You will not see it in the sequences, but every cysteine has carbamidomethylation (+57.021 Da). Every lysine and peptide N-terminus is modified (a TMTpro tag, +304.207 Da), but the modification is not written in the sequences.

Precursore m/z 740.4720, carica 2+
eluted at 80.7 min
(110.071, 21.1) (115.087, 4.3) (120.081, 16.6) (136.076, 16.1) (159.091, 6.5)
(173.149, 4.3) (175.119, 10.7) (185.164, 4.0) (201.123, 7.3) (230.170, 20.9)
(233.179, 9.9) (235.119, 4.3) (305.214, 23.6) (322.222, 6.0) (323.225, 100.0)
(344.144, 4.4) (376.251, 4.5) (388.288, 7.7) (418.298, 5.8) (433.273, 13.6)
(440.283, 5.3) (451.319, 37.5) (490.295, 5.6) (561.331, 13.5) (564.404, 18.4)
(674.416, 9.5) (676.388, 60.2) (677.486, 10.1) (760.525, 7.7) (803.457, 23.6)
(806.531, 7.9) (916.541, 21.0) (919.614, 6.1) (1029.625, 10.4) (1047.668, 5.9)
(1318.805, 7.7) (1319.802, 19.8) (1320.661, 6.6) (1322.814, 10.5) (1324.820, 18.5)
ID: QGALELIK [0.99]
PTMs: only the fixed ones
Theoretical neutral mass: 1478.9318 Da
Precursor mass error: -1.6 ppm
Intensity explained: 35%
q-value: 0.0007
Protein match: Complement C3 (C3, P01024)
Location: 1043-1050
Stretches of unproven order: none
Annotated peaks:
305.214 whole tag
433.273 b1
451.319 y1
490.295 b2
561.331 b3
564.404 y2
674.416 b4
677.486 y3
803.457 b5
806.531 y4
916.541 b6
919.614 y5
1029.625 b7
1047.668 y7

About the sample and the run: The sample under study is from Homo sapiens. The digestion used trypsin. These are HCD spectra acquired on Orbitrap Exploris 480.